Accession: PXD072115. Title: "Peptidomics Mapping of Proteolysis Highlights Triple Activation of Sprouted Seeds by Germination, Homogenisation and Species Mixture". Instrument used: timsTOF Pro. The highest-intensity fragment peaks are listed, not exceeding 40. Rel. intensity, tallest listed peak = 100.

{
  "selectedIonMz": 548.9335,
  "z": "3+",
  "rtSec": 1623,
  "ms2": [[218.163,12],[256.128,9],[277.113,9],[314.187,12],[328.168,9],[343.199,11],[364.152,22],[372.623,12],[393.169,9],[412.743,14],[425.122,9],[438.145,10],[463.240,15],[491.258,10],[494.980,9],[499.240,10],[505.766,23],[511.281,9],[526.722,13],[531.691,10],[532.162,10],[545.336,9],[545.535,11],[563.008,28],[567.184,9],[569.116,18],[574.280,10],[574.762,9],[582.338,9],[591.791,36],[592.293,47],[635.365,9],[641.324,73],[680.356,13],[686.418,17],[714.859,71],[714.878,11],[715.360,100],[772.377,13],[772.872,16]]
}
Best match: TDFVGDSRSSIFDAK (90%)
Formula: C71H109N19O26; Calculated monoisotopic mass: 1643.7791 Da; Bonds covered: 6 of 14; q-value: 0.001; Specificity: one end was not made by the enzyme; Stretches of unproven order: G5-D6, S7-S9, S10-K15
Marked peaks:
mz,ion
715.360,y13(2+) 13C
641.324,y12(2+)
714.859,y13(2+)
592.293,y11(2+) 13C
591.791,y11(2+)
505.766,y9(2+)
364.152,b3
772.872,y14(2+) 13C
772.377,y14(2+)
680.356,y6
574.280,b11-H2O(2+)
574.762,b11-NH3(2+)